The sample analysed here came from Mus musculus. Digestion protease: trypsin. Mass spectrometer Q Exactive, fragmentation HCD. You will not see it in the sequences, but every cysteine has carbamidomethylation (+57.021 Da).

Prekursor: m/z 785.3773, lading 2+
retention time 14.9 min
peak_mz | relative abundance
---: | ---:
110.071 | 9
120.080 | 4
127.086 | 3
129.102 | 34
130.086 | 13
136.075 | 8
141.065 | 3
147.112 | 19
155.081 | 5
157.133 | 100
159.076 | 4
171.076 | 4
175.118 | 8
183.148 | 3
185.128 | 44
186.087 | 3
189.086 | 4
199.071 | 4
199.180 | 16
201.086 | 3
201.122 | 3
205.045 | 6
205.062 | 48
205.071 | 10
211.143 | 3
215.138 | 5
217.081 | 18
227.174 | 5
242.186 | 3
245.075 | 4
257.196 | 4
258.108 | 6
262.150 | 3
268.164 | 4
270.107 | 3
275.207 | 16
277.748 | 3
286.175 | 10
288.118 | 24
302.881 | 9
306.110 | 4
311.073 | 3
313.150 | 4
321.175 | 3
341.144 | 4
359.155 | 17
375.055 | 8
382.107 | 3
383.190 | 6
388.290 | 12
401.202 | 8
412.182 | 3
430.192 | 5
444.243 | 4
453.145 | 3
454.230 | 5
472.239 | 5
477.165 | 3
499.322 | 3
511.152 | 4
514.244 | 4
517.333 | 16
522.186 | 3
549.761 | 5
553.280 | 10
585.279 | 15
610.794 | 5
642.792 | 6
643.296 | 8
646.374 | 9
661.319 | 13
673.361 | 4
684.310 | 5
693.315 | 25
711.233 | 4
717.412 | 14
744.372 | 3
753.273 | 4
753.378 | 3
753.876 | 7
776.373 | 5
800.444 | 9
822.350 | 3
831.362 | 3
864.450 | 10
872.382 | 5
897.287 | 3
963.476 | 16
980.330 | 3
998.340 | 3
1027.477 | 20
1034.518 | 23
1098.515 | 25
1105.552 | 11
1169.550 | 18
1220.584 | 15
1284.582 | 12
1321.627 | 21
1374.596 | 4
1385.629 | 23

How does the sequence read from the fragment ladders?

The precursor, m/z 785.3773 with charge state 2+, has neutral mass 1568.740 Da.

y ladder, starting at 19.018 for water plus a proton, read from the C-terminus:
y1 147.112: +128.094 = K
y2 275.207: +128.095 = K
y3 388.290: +113.083 = L/I
y4 517.333: +129.043 = E
y5 646.374: +129.041 = E
y6 717.412: +71.038 = A
y7 864.450: +147.038 = M(+15.99)
y8 1027.477: +163.027 = M(+31.99)
y9 1098.515: +71.038 = A
y10 1169.550: +71.035 = A
y11 1284.582: +115.032 = D
y12 1385.629: +101.047 = T
Final y -> MH+: 184.12 = a gap that fits A + L/I (order open)

b ladder as read from the N-terminus, with a proton (1.007) as the base:
b2 185.128: +184.121 = a gap that fits A + L/I (order open)
b3 286.175: +101.047 = T
b4 401.202: +115.027 = D
b5 472.239: +71.037 = A

Result: [184.121 Da]TDAAM[+31.9898]M[+15.9949]AEELKK, incomplete where a mass is shown. Read L as L or I.

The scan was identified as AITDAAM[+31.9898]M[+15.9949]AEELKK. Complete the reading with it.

The gap of 184.121 is AI, calculated 184.121.
Whole peptide: calculated 1568.743 Da, measured 1568.740.

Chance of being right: 0.90
Ion assignments: 129.102 y1-H2O; 130.086 y1-NH3; 147.112 y1; 157.133 a2; 185.128 b2; 189.086 int TD-CO; 199.071 int TD-H2O; 201.086 int AE; 215.138 int IT; 217.081 int TD; 242.186 int LK; 257.196 y2-H2O; 258.108 int DAA; 268.164 b3-H2O; 270.107 int TDA-H2O; 275.207 y2; 286.175 b3; 288.118 int TDA; 306.110 int AAM[+31.9898]; 311.073 int M[+31.9898]M[+15.9949]; 359.155 int TDAA; 382.107 int AM[+31.9898]M[+15.9949]; 383.190 b4-H2O; 388.290 y3; 401.202 b4; 444.243 a5; 453.145 int AAM[+31.9898]M[+15.9949]; 454.230 b5-H2O; 472.239 b5; 477.165 int M[+15.9949]AEE; 499.322 y4-H2O; 511.152 int M[+31.9898]M[+15.9949]AE; 514.244 y8++; 517.333 y4; 549.761 y9++; 553.280 y10-CH4SO++; 585.279 y10++; 610.794 y11-CH4SO++; 642.792 y11++; 643.296 y11++ isotope; 646.374 y5; 661.319 y12-CH4SO++; 684.310 y12-H2O++; 693.315 y12++; 717.412 y6; 753.378 p-CH4SO++; 776.373 p-H2O++; 800.444 y7-CH4SO; 864.450 y7; 963.476 y8-CH4SO; 1027.477 y8; 1034.518 y9-CH4SO; 1098.515 y9; 1105.552 y10-CH4SO; 1169.550 y10; 1220.584 y11-CH4SO; 1284.582 y11; 1321.627 y12-CH4SO; 1385.629 y12